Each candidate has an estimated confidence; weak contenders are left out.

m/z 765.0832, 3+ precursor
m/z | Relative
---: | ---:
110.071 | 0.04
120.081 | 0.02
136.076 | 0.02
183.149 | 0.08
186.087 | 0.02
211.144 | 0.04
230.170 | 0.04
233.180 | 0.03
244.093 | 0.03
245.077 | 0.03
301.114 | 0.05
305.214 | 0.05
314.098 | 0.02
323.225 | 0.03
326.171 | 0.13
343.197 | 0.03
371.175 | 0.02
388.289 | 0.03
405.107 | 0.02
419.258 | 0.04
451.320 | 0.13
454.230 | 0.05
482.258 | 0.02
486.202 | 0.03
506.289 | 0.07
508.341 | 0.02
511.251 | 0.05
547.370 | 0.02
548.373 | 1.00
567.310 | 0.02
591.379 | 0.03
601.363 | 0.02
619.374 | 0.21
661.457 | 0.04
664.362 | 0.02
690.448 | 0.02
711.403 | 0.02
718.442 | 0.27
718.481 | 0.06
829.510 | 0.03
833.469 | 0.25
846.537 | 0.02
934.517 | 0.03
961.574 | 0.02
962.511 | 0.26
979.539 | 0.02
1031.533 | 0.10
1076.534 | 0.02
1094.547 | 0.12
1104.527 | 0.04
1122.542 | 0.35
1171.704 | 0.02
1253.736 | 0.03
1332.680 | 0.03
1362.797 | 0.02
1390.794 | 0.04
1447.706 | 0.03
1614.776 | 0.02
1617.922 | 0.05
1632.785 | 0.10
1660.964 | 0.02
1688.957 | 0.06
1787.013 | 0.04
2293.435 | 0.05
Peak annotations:
451.32 y1+ +K[+304.2071]
548.37 y2+ +P
661.46 y3+ +L
718.48 y4+ +G
846.54 y5+ +Q
1171.70 y8+ +PLD
419.26 b1+ +[+304.2071]-N
506.29 b2+ +S
619.37 b3+ +L
718.44 b4+ +V
833.47 b5+ +D
962.51 b6+ +E
1122.54 b7+ +C[+57.0215]
1332.68 b9+ +PL
1447.71 b10+ +D
1632.79 b12+ +QG
829.51 y5-NH3+
601.36 b3-H2O+
1104.53 b7-H2O+
1614.78 b12-H2O+
591.38 a3+
690.45 a4+
934.52 a6+
1094.55 a7+
183.15 int. PL-CO
186.09 int. QG
211.14 int. PL
244.09 int. DQ
245.08 int. DE
301.11 int. DQG
326.17 int. PLD
371.18 int. C[+57.0215]PL
405.11 int. DEC[+57.0215]
454.23 int. PLDQ
486.20 int. C[+57.0215]PLD
511.25 int. PLDQG
305.21 intact tag
Peptide candidates:
1. [+304.2071]-NSLVDEC[+57.0215]PLDQGLPK[+304.2071] (confidence 0.99)
PTMs: a TMTpro tag on the N-terminus, carbamidomethylation on C7 and a TMTpro tag on K15
Monoisotopic mass: 2292.2281 Da
Error: -0.1 ppm
Matched intensity: 82%
Bonds covered: 13 of 14
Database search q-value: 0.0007
From protein: Exopolyphosphatase PRUNE1 (Prune1, Q6AYG3)
Location: 414-428
Neutral mass: 2292.228 Da
Peptide ends: one end was not made by the enzyme
Order taken from the database: P8-L9

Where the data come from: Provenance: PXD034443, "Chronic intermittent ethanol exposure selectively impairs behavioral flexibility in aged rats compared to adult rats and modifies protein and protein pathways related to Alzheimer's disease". Species sampled: Rattus norvegicus. Recorded for this sample: material: hippocampus; time: aged (70 weeks old at start); tmt mix: ethanol gavage and water gavage rats; fraction: 20. The peptides come from proteins digested with trypsin. Acquired on Q Exactive HF.